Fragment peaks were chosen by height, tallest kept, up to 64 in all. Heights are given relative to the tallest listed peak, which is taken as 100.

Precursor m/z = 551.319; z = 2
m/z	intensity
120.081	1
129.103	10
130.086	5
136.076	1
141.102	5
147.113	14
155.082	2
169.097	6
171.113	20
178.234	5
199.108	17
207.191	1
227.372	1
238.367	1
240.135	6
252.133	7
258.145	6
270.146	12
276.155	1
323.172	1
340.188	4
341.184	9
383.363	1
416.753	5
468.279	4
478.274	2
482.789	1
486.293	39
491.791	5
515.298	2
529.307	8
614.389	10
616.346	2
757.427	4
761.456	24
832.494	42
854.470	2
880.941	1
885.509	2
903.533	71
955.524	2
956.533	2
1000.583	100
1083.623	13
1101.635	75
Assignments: 147.113 [y1+] | 276.155 [y2+] | 486.293 [y4+] | 614.389 [y5+] | 761.456 [y6+] | 832.494 [y7+] | 416.753 [y7++] | 903.533 [y8+] | 1000.583 [y9+] | 199.108 [b2+] | 270.146 [b3+] | 341.184 [b4+] | 616.346 [b6+] | 955.524 [b9+] | 129.103 [y1-H2O+] | 130.086 [y1-NH3+] | 258.145 [y2-H2O+] | 468.279 [y4-H2O+] | 491.791 [y9-H2O++] | 252.133 [b3-H2O+] | 323.172 [b4-H2O+] | 171.113 [a2+] | 1101.635 [precursor+] | 141.102 [PA-CO internal] | 169.097 [PA internal] | 240.135 [PAA internal] | 340.188 [PLE internal] | 515.298 [PAAFK internal] | 120.081 [immonium F] | 956.533 [b9+ isotope]
Best match: TPAAFKPLEK
Match confidence: 99%
Calculated monoisotopic mass: 1100.6230 Da
Order not shown by the fragments: P7-L8

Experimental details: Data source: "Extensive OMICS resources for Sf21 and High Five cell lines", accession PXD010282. Species in the dataset: Spodoptera frugiperda and Trichoplusia ni. Sample conditions: strain: High Five; material: cells; extract: tryptic peptides, high pH reversed-phase prefractionated; method: MaxQuant Andromeda peak list, HCD FTMS. The digest was prepared with trypsin. Where isotope peaks gave a fragment's charge, it was converted to its singly charged m/z.